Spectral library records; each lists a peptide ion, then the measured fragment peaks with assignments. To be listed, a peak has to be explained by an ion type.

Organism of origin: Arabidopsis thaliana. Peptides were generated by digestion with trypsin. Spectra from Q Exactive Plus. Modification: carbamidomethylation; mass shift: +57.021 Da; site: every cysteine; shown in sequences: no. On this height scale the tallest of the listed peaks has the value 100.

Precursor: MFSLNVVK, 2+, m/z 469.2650
104.053 -- 64 <Imm-M>
120.081 -- 58 <Imm-F>
129.103 -- 41 <y1-H2O+>
130.086 -- 14 <y1-NH3+>
147.112 -- 22 <y1+>
201.123 -- 9 <internal SL>
246.182 -- 15 <y2+>
251.121 -- 100 <a2+>
279.121 -- 8 <b2+>
315.168 -- 22 <internal SLN>
459.291 -- 11 <y4+>
572.375 -- 9 <y5+>
659.412 -- 64 <y6+>
806.482 -- 32 <y7+>
ID confidence: firm

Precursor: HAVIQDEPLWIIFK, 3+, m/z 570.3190
101.071 -- 34 <Imm-Q>
102.055 -- 74 <Imm-E>
110.071 -- 34 <Imm-H>
120.080 -- 100 <Imm-F>
129.101 -- 49 <y1-H2O+>
147.112 -- 55 <y1+>
159.091 -- 52 <Imm-W>
183.149 -- 66 <internal PL-CO>
209.103 -- 92 <b2+>
211.144 -- 37 <internal PL>
245.075 -- 30 <internal DE>
272.175 -- 22 <internal LW-CO>
277.153 -- 37 <y2-NH3+>
290.161 -- 45 <b3-H2O+>
294.182 -- 48 <y2+>
300.170 -- 43 <internal LW>
308.169 -- 91 <b3+>
407.266 -- 35 <y3+>
413.254 -- 25 <internal LWI>
421.249 -- 96 <b4+>
510.301 -- 36 <internal PLWI>
520.344 -- 28 <y4+>
549.312 -- 33 <b5+>
664.336 -- 69 <b6+>
689.387 -- 27 <y5-NH3+>
706.423 -- 44 <y5+>
793.387 -- 43 <b7+>
819.516 -- 27 <y6+>
916.558 -- 60 <y7+>
ID confidence: firm